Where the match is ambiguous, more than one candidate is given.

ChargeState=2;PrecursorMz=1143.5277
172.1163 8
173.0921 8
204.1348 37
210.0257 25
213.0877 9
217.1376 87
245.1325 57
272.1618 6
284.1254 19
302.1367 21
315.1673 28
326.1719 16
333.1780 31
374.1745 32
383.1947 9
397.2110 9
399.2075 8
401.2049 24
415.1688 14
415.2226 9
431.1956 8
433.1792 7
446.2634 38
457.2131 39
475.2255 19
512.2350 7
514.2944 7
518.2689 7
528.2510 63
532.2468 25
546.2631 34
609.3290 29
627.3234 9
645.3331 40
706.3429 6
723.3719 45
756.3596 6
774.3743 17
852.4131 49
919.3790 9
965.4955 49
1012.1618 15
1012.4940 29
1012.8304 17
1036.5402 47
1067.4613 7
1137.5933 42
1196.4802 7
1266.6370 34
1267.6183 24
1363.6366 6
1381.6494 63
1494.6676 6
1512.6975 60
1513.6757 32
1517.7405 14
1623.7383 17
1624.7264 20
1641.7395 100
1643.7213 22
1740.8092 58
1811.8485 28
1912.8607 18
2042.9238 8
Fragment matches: y_2 at 204.1348, y_3 at 333.1780, y_4 at 446.2634, y_5 at 609.3290, y_6 at 723.3719, y_7 at 852.4131, y_8 at 965.4955, y_9 at 1036.5402, y_10 at 1137.5933, y_11 at 1266.6370, y_12 at 1381.6494, y_13 at 1512.6975, y_14 at 1641.7395, y_15 at 1740.8092, y_16 at 1811.8485, b_2 at 245.1325, b_3 at 374.1745, b_4 at 475.2255, b_5 at 546.2631, b_6 at 645.3331, b_7 at 774.3743, y_3-H2O at 315.1673, y_6-NH3 at 706.3429, y_12-H2O at 1363.6366, y_13-H2O at 1494.6676, y_14-H2O at 1623.7383, y_14-NH3 at 1624.7264, b_4-H2O at 457.2131, b_5-H2O at 528.2510, b_6-H2O at 627.3234, b_7-H2O at 756.3596, a_2 at 217.1376, a_5 at 518.2689, int TA at 173.0921, int TAV at 272.1618, int ETA-H2O at 284.1254, int ETA at 302.1367, int ETAV at 401.2049, int IETA at 415.2226, int AVEM at 431.1956
Candidates:
1) MIETAVEMDETALENYLEGK (confidence 99%)
Mods: none
Chemical formula: C97H156N22O37S2
Precursor error: -1.5 ppm
Share of listed intensity explained: 79%
Backbone bonds with an ion: 17 of 19
Order not fixed by the main ion series: M1-I2, G19-K20

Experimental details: enzyme=trypsin. Instrument | Q Exactive.